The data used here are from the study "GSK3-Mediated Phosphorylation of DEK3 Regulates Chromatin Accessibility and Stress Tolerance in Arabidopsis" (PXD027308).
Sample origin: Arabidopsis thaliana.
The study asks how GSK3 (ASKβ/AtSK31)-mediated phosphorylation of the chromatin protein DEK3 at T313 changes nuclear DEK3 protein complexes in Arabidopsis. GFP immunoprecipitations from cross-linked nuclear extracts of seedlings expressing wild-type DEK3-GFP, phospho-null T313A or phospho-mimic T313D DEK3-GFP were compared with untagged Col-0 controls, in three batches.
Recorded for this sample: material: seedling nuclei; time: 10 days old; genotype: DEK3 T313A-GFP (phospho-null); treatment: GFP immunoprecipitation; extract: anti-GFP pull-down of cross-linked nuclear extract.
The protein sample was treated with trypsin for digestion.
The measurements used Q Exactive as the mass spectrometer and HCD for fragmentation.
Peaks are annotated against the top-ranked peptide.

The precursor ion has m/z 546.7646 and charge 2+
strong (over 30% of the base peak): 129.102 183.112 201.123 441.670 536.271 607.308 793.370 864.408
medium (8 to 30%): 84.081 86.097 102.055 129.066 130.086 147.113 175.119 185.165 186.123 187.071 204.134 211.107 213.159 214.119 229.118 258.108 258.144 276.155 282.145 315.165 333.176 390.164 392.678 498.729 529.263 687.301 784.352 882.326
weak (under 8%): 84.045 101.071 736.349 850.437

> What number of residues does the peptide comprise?
Residues: 10.

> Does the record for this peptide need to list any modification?
Yes, list deamidation on Q5.

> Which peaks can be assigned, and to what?
201.123 [a2], 536.271 [y4], 864.408 [y8], 607.308 [y5], 129.102 [y1-H2O], 793.370 [y7], 84.081 [imm K-NH3], 229.118 [b2], 147.113 [y1], 258.108 [AGQ(deam) internal], 187.071 [GQ(deam) internal], 102.055 [a1], 282.145 [b3-H2O], 211.107 [b2-H2O], 129.066 [AG internal], 130.086 [y1-NH3], 390.164 [PYE internal], 276.155 [y2], 258.144 [y2-H2O], 84.045 [imm E-H2O], 736.349 [y6], 101.071 [AG-CO internal]

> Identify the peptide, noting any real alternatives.
EVAGQ(deam)APYEK (99%)

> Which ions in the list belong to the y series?
y1, y2, y4, y5, y6, y7 and y8.

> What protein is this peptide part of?
Large ribosomal subunit protein eL36y (RPL36B, Q9M352), residues 49 to 58; it is shared, with other genes numbering 2.

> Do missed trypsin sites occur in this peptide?
None present.